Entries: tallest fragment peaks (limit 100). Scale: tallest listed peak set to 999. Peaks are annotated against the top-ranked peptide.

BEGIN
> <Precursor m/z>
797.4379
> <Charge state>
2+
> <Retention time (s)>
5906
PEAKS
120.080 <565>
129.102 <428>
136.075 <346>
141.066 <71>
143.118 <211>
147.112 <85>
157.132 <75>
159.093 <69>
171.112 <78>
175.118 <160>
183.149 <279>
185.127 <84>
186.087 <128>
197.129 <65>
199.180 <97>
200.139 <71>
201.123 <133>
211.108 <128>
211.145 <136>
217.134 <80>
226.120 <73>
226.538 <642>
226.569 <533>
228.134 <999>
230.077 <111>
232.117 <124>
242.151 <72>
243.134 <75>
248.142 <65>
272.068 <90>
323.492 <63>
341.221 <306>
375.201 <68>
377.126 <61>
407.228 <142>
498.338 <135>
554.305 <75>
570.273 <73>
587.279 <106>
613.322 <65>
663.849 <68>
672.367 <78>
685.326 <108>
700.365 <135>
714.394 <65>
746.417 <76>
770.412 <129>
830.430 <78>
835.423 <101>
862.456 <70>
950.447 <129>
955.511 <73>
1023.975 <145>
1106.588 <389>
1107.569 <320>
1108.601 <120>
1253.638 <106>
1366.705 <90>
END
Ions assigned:
- y1 +K, 147.11
- y3 +PY, 407.23
- y7, 862.46
- y9 +PF, 1106.59
- y10 +F, 1253.64
- b2 +VQ, 228.13
- b3 +L, 341.22
- y1-H2O, 129.10
- b2-NH3, 211.11
- b6-H2O, 714.39
- a2, 200.14
- internal-PFVEN, 587.28
- internal-PFVENL, 700.37
- immonium F, 120.08
- immonium Y, 136.08
Candidate: VQLFPFVENLPYK (99%)
Chemical formula: C79H116N16O19; Bond coverage: 6 of 12; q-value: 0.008; Organism: Fervidobacterium pennivorans

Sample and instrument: Organism(s): Fervidobacterium pennivorans DSM 9078. Experimental condition: strain: DSM 9078; genome: CP003260. Peptides were produced with trypsin as the protease. MS/MS acquired on Orbitrap Exploris 480.